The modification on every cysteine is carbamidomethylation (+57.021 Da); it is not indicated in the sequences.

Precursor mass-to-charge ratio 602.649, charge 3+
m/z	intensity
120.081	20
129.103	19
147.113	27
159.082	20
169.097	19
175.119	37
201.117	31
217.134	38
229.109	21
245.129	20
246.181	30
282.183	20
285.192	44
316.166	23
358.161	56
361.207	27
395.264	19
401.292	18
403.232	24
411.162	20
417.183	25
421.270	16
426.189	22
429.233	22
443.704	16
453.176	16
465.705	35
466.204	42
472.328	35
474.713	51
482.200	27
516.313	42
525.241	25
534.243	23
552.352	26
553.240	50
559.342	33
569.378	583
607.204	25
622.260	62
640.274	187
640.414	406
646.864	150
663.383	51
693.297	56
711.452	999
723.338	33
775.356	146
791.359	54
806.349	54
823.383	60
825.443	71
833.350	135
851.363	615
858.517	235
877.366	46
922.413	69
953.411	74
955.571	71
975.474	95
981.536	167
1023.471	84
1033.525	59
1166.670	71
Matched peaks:
175.12  y_1+ +R
401.29  y_3+ +LL
472.33  y_4+ +A
569.38  y_5+ +P
285.19  y_5++
640.41  y_6+ +A
711.45  y_7+ +A
858.52  y_8+ +F
955.57  y_9+ +P
1166.67  y_11+ +PN
553.24  b_6+
640.27  b_7+ +S
851.36  b_9+ +PN
426.19  b_9++
474.71  b_10++ +P
552.35  y_5-NH3+
622.26  b_7-H2O+
833.35  b_9-H2O+
417.18  b_9-H2O++
465.71  b_10-H2O++
466.20  b_10-NH3++
525.24  a_6+
169.10  internal-AP
217.13  internal-PF-CO
245.13  internal-PF
282.18  internal-PAL
316.17  internal-PFA
395.26  internal-PALL
411.16  internal-DAHS
120.08  F immonium
Sequences that fit:
* GTADAHSPNPFAAPALLR, secure, 98%
Modified residues: none; Elemental formula: C80H124N24O24; Bonds covered: 10 of 17

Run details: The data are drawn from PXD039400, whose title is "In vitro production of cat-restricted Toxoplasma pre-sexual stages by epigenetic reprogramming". The study covers Homo sapiens and Toxoplasma gondii RH. Experimental condition: strain: RH AP2XII-1 mAID / AP2XI-2 mAID; material: infected human foreskin fibroblast cells; genotype: AP2XII-1 and AP2XI-2 conditional double knockdown (auxin-inducible degron); treatment: indole-3-acetic acid (AP2 depletion); time: 48 h; medium: DMEM with 10% fetal bovine serum. The proteins were cleaved with trypsin. Acquired on Q Exactive HF.